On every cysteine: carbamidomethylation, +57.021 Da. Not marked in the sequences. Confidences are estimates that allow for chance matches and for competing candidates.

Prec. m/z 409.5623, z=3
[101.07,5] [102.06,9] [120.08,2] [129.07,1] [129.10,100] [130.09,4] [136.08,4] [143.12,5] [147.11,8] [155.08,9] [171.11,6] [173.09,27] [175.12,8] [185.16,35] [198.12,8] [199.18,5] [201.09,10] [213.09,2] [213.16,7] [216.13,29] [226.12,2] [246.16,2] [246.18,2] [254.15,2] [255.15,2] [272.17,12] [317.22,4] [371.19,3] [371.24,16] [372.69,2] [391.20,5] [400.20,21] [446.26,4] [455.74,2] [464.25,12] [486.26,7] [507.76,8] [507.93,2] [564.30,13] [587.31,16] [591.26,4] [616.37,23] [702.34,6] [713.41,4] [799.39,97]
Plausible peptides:
#1 VLSKPDTDVPR (prob. 0.99)
Formula: C53H91N15O18; Monoisotopic mass: 1225.6667 Da; Mass error: -1.3 ppm; Explained intensity: 55%; Backbone bonds with an ion: 10 of 10; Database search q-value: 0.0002; From protein: Uncharacterized protein (TGRH88_073800, A0A7J6K410); Taxon: Toxoplasma gondii; Order not shown by the fragments: none
Fragment annotation: y7 (799.39) | a2 (185.16) | int. SK (216.13) | y7^2 (400.20) | y5 (587.31) | y3 (371.24) | y10^2 (564.30) | y8^2 (464.25) | y2 (272.17) | y9^2 (507.76) | y1 (175.12) | int. SK-18 (198.12) | b2 (213.16) | y4 (486.26) | y6 (702.34) | y7-18^2 (391.20) | int. PD (213.09) | y8-17^2 (455.74) | y2-17 (255.15)

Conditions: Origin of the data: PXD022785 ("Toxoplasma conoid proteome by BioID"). The analysed material came from Toxoplasma gondii RH. The study sought to identify conoid-associated proteins in Toxoplasma gondii tachyzoites by proximity biotinylation (BioID). Three apical bait proteins (SAS6L, RNG2, MORN3) were fused to the biotin ligase BirA*, and streptavidin-enriched proteins were compared with those from the untagged parental line by label-free spectral counting. Recorded for this sample: strain: RH Δku80 TATi; material: tachyzoites; treatment: biotin; dose: 150 µM; time: 24 h; medium: ED1 medium in human foreskin fibroblasts; extract: streptavidin pulldown. Digestion was done with trypsin. MS/MS acquired on Q Exactive.